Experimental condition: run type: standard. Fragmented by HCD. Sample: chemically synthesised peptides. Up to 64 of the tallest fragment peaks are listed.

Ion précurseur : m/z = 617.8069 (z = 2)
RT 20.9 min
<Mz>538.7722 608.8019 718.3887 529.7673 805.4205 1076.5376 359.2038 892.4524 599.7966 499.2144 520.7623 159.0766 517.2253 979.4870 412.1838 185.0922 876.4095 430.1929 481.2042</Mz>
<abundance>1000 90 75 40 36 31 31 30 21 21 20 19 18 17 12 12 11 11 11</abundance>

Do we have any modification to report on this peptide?
No, none.

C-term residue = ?
Arginine, i.e. R.

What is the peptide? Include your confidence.
GTPSSSPYVSPR, 0.99

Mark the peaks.
159.0766 [b(2)]; 185.0922 [internal PS]; 359.2038 [y(3)]; 412.1838 [b(5)-H2O]; 430.1929 [b(5)]; 499.2144 [b(6)-H2O]; 517.2253 [b(6)]; 529.7673 [y(10)-H2O^2]; 538.7722 [y(10)^2]; 608.8019 [parent-H2O^2]; 718.3887 [y(6)]; 805.4205 [y(7)]; 876.4095 [b(9)]; 892.4524 [y(8)]; 979.4870 [y(9)]; 1076.5376 [y(10)]

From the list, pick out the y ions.
y3, y6, y7, y8, y9 and y10.

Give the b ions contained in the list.
b2, b5, b6 and b9.